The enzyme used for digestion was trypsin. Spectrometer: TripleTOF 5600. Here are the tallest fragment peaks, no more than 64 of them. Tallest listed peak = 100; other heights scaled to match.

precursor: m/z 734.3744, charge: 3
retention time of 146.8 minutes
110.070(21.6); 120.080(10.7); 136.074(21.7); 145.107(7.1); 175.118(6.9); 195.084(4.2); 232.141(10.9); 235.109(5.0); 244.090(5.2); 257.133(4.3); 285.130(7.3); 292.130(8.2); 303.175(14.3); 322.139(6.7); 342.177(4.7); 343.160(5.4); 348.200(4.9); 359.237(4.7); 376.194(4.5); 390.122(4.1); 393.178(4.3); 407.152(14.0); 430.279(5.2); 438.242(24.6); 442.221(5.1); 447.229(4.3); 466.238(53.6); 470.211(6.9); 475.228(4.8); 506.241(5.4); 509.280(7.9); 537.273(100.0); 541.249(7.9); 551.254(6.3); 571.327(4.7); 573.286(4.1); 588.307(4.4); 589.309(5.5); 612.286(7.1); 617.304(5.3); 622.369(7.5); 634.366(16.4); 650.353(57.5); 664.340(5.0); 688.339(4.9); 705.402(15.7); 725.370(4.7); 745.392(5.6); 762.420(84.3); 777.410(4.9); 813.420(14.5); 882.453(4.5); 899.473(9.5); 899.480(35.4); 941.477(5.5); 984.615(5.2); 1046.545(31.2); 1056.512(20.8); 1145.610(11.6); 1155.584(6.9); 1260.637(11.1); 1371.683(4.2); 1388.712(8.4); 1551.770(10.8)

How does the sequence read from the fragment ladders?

The precursor at m/z 734.3744 with charge 3+ has a neutral mass of 2200.101 Da.

y ions: C-terminus first, starting mass water plus a proton (19.018):
y1 175.118: +156.100 = R
y3 359.237: +184.119 = possibly A + L/I (order not shown)
y4 430.279: +71.042 = A
y6 634.366: +204.087 = possibly F + G (order not shown)
y7 705.402: +71.036 = A
y8 762.420: +57.018 = G
y9 899.480: +137.060 = H
y10 1046.545: +147.065 = F
y11 1145.610: +99.065 = V
y12 1260.637: +115.027 = D
y13 1388.712: +128.075 = Q
y14 1551.770: +163.058 = Y
Subtracting the last y ion from MH+: 649.34 = an unread stretch

b ladder, starting at 1.007 for a proton, read from the N-terminus:
b1 232.141: +231.134 = S with the terminal +144.10
b2 303.175: +71.034 = A
b3 466.238: +163.063 = Y
b4 537.273: +71.035 = A
b5 650.353: +113.080 = L/I
b6 813.420: +163.067 = Y
b7 941.477: +128.057 = Q
b8 1056.512: +115.035 = D
b9 1155.584: +99.072 = V

Result: [iTRAQ4plex]-SAYALYQDVFHGA(204.087 Da)A(184.119 Da)R, incomplete where a mass is shown. L is written for L/I.

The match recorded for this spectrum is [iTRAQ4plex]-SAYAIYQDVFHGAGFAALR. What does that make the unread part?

204.087 Da is GF, whose residues add up to 204.090.
184.119 Da is AL, whose residues add up to 184.121.
Total: 2200.119 Da calculated, 2200.101 Da from the precursor.

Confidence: 0.99
Interpreted peaks: b4 at 537.273; y8 at 762.420; b5 at 650.353; b3 at 466.238; y9 at 899.480; y10 at 1046.545; a3 at 438.242; immonium Y at 136.074; immonium H at 110.070; b8 at 1056.512; y6 at 634.366; y7 at 705.402; b6 at 813.420; b2 at 303.175; int YQD at 407.152; y11 at 1145.610; y12 at 1260.637; b1 at 232.141; y14 at 1551.770; immonium F at 120.080; y13 at 1388.712; a4 at 509.280; int FH at 285.130; cleaved tag at 145.107; y1 at 175.118; b9 at 1155.584; y8-NH3 at 745.392; b7 at 941.477; int QDV at 343.160; y4 at 430.279; int QD at 244.090; y3 at 359.237; y9-NH3 at 882.453; y13-NH3 at 1371.683